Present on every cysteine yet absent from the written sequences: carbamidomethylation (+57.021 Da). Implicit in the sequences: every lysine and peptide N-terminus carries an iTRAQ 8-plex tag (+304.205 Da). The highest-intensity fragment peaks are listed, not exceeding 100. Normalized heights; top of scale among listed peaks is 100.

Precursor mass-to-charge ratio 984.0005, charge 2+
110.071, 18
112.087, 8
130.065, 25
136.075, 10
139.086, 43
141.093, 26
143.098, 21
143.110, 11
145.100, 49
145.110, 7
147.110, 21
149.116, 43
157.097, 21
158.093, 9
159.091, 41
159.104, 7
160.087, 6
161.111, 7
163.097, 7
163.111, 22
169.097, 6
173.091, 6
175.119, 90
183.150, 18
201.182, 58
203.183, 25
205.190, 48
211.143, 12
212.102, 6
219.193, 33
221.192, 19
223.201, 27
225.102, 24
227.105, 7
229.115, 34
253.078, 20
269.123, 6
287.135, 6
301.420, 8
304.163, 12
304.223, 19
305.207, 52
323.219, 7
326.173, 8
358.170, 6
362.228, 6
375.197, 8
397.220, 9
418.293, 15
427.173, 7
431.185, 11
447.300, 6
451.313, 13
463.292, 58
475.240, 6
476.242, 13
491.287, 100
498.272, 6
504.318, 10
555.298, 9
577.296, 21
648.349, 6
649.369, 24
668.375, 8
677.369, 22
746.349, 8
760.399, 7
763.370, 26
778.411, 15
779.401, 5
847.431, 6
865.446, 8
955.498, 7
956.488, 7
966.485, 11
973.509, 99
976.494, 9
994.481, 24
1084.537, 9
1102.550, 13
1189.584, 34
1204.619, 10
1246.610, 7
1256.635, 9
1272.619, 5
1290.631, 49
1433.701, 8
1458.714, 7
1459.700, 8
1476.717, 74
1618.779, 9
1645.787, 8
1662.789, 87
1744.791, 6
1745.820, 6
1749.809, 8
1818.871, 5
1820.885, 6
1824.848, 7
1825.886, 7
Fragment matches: y1 +R (175.119), y2 +E (304.163), y3 +A (375.197), y4 +T (476.242), y5 +T (577.296), y6 +W (763.370), y8 +PI (973.509), y9 +E (1102.550), y10 +S (1189.584), y11 +T (1290.631), y12 +W (1476.717), b1 +W (491.287), b2 +W (677.369), b3 +T (778.411), b4 +S (865.446), b5 +E (994.481), b7 +PI (1204.619), y1-NH3 (158.093), y2-NH3 (287.135), y3-NH3 (358.170), y6-NH3 (746.349), y8-H2O (955.498), y8-NH3 (956.488), y9-H2O (1084.537), y11-H2O (1272.619), y12-H2O (1458.714), y12-NH3 (1459.700), b3-H2O (760.399), b4-H2O (847.431), b5-H2O (976.494), a1 (463.292), a2 (649.369), TA internal (173.091), PI-CO internal (183.150), PI internal (211.143), PIW internal (397.220), PIWT internal (498.272), imm R-NH3 (112.087), imm W (159.091)
ID: WWTSEPIWTTAER 0.99
Calculated mass: 1965.9892 Da
Matched intensity: 46%

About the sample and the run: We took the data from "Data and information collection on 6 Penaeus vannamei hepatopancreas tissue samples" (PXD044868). Organism(s): Penaeus vannamei. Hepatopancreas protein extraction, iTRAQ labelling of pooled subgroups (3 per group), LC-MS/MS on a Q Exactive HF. Protein digestion was performed with trypsin. Run on Q Exactive HF.